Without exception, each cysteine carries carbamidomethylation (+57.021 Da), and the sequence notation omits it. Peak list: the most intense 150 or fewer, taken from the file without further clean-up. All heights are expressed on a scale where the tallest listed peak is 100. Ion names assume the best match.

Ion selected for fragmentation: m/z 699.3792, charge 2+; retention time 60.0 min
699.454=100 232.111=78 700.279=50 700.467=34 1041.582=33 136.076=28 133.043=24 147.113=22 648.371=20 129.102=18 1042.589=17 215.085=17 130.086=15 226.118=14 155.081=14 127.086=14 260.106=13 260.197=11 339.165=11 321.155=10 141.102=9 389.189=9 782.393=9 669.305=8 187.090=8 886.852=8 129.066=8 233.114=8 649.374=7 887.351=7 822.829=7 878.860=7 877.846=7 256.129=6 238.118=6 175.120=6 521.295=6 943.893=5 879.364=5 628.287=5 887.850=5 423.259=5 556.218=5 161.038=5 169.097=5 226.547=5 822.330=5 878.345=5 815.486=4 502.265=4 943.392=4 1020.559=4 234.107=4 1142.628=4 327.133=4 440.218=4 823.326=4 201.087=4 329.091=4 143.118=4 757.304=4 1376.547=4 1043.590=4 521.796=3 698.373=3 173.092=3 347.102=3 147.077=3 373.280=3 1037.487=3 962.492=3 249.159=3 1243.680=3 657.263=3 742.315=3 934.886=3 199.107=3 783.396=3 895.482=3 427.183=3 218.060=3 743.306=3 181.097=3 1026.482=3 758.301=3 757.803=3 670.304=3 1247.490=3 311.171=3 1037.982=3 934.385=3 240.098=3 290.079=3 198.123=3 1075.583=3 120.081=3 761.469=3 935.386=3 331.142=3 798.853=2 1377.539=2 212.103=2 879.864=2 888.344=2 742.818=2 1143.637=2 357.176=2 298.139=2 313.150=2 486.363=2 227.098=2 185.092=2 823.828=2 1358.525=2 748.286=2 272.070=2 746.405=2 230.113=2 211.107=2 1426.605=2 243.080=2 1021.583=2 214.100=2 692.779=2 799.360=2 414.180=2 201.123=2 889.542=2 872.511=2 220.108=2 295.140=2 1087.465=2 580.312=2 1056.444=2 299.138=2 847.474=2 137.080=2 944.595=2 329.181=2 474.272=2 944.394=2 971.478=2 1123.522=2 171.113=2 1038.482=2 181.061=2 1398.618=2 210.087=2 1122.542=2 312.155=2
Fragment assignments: 147.11 (y(1) +K) | 260.20 (y(2) +I) | 373.28 (y(3) +L) | 486.36 (y(4) +I) | 815.49 (y(7) +AEE) | 1041.58 (y(9) +PE) | 521.30 (y(9)++) | 1142.63 (y(10) +T) | 1243.68 (y(11) +T) | 155.08 (b(2) +GP) | 256.13 (b(3) +T) | 357.18 (b(4) +T) | 129.10 (y(1)-H2O) | 130.09 (y(1)-NH3) | 238.12 (b(3)-H2O) | 339.17 (b(4)-H2O) | 127.09 (a(2)) | 329.18 (a(4)) | 298.14 (PEA internal) | 427.18 (PEAE internal) | 669.31 (PEAEEI internal) | 521.80 (y(9)++ isotope) | 670.30 (PEAEEI internal isotope) | 1042.59 (y(9) isotope) | 1043.59 (y(9) 2nd isotope) | 1143.64 (y(10) isotope)
Proposed peptides:
#1 GPTTPEAEEILIK (99%)
Mods: none | Molecular formula: C62H104N14O22 | Theoretical neutral mass: 1396.7450 Da | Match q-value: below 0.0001 | Protein match: Glutamate dehydrogenase (Ferpe_1357, H9UD41) | Location: 328-340 | Organism: Fervidobacterium pennivorans | Termini: one end was not made by the enzyme | Stretches of unproven order: G1-P2, P5-E6, A7-E9

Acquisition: organism=Fervidobacterium pennivorans DSM 9078. The sample: strain: DSM 9078; genome: CP003260. The digesting enzyme was trypsin. The instrument was Orbitrap Exploris 480.